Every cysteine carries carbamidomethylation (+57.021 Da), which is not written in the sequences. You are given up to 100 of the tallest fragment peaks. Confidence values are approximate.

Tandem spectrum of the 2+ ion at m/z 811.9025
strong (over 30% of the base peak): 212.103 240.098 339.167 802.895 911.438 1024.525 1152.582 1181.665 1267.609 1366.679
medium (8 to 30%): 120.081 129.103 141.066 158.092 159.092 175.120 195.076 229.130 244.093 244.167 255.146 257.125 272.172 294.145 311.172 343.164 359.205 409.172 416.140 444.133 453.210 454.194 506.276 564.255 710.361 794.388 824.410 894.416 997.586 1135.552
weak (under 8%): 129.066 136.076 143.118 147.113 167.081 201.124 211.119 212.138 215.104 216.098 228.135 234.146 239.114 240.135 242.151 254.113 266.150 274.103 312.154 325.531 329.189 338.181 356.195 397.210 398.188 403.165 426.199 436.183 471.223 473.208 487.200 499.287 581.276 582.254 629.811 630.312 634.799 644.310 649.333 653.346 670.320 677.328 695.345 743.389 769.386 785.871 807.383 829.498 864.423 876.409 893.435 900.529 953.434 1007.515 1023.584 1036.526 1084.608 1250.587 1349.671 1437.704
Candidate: none found
Measured neutral mass: 1621.790 Da

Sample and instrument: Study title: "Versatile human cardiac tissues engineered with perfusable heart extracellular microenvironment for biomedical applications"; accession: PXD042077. Sample organism: Sus scrofa domesticus. The proteins were cleaved with trypsin. Fragmentation was carried out by HCD, with Q Exactive HF as the instrument.